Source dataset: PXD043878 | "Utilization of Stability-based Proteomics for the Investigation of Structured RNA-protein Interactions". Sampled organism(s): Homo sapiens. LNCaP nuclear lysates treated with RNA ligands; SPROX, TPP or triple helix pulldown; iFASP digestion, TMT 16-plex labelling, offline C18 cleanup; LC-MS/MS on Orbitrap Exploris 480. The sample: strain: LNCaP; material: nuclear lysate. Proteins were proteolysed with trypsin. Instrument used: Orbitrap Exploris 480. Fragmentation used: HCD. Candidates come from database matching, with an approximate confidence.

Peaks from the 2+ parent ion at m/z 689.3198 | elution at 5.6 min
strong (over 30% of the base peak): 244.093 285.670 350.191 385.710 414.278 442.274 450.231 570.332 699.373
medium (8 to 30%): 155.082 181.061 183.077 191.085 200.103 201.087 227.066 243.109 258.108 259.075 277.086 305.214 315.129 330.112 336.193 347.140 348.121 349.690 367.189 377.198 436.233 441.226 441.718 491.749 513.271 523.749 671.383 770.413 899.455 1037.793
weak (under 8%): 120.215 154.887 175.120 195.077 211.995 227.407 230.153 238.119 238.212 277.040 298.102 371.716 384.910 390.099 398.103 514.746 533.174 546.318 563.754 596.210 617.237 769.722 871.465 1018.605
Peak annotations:
- b1 +(tmtpro)-H, 442.274
- b2 +Q, 570.332
- b3 +E, 699.373
- b4 +A, 770.413
- b4^2, 385.710
- b5 +E, 899.455
- b5^2, 450.231
- b6^2 +M(ox), 523.749
- y2-18, 243.109
- y2-17, 244.093
- y3-17, 315.129
- b4-17^2, 377.198
- b5-18^2, 441.226
- b5-17^2, 441.718
- b6-18^2, 514.746
- a1, 414.278
- a3, 671.383
- a5, 871.465
- internal-EA-18, 183.077
- internal-AQ, 200.103
- internal-EA, 201.087
- internal-QE, 258.108
- internal-EM(ox)-18, 259.075
- internal-EM(ox), 277.086
- internal-AEM(ox)-18, 330.112
- internal-M(ox)AQ, 347.140
- internal-AEM(ox), 348.121
- tag ion, 305.214
Top hit: (tmtpro)-HQEAEM(ox)AQN, probability 98%
Mods: a TMTpro tag on the N-terminus and oxidation on M6 | Elemental formula: C49[13C]7H89N15[15N]2O21S | Monoisotopic mass: 1376.6315 Da | Mass error: -4.7 ppm | Matched intensity: 61% | Backbone bonds with an ion: 6 of 8 | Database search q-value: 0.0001 | Source protein: Catenin beta-1 (CTNNB1, P35222) | Location: 475-483 | Organism: Homo sapiens | Neutral mass: 1376.625 Da | Residues the ladder does not order: A7-N9